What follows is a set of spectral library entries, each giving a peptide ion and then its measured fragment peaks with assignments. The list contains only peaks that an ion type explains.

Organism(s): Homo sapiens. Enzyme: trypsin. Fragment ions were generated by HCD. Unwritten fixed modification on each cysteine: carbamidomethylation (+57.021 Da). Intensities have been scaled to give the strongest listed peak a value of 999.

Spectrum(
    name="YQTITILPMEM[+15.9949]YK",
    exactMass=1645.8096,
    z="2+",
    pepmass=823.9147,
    moz=[1355.693, 1254.657, 1190.625, 1141.562, 1040.518, 927.433, 863.436, 815.454, 814.350, 750.355, 720.399, 702.386, 589.306, 586.258, 571.292, 488.251, 393.179, 375.168, 292.130, 275.103, 215.139, 187.145, 136.076],
    abundance=[217, 109, 40, 514, 229, 567, 160, 67, 999, 231, 40, 124, 116, 43, 158, 251, 228, 613, 835, 259, 52, 45, 728],
    ion=["y11", "y10", "b10", "y9", "y8", "y7", "y7-CH4SO", "b7-H2O", "y6", "y6-CH4SO", "b6", "b6-H2O", "b5-H2O", "y4", "y9²⁺", "b4-H2O", "b3", "b3-H2O", "b2", "b2-NH3", "internal-TI", "internal-TI-CO", "imm. Y"]
)
Confidence: probable, 95%

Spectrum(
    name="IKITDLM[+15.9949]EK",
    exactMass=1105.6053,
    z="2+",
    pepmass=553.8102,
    moz=[865.430, 801.432, 752.347, 688.349, 651.297, 587.304, 536.274, 497.269, 472.276, 423.189, 359.193, 355.269, 276.154, 258.144, 242.186, 225.159, 147.112, 130.086, 129.102, 104.053, 102.055],
    abundance=[123, 183, 108, 100, 24, 27, 52, 28, 50, 42, 48, 35, 27, 38, 83, 18, 58, 50, 999, 36, 38],
    ion=["y7", "y7-CH4SO", "y6", "y6-CH4SO", "y5", "y5-CH4SO", "y4", "y8²⁺", "y4-CH4SO", "y3", "y3-CH4SO", "b3", "y2", "y2-H2O", "b2", "b2-NH3", "y1", "y1-NH3", "y1-H2O", "imm. M", "imm. E"]
)
Confidence: confident, 99%

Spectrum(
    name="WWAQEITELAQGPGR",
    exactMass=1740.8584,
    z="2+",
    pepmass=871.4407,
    moz=[1369.714, 1298.678, 1171.626, 1170.620, 928.494, 827.442, 698.397, 585.315, 514.275, 386.217, 373.169, 345.173, 258.109, 243.136, 212.104, 175.120, 159.093, 155.083, 127.087],
    abundance=[600, 214, 208, 182, 999, 419, 544, 608, 129, 578, 520, 618, 116, 72, 75, 200, 463, 55, 62],
    ion=["y13", "y12", "y11 M+1", "y11", "y9", "y8", "y7", "y6", "y5", "y4", "b2", "a2", "internal-QE", "internal-EI", "internal-GPG", "y1", "imm. W", "internal-GP", "internal-GP-CO"]
)
Confidence: confident, 99%

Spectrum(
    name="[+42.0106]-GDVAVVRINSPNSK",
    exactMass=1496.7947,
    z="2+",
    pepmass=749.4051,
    moz=[1053.577, 739.412, 484.247, 445.242, 385.172, 314.136, 234.145, 215.067, 147.113, 130.086, 129.102],
    abundance=[999, 191, 239, 669, 672, 844, 757, 849, 406, 462, 238],
    ion=["b10", "b7", "b5", "y4", "b4", "b3", "y2", "b2", "y1", "y1-NH3", "y1-H2O"]
)
Confidence: confident, 99%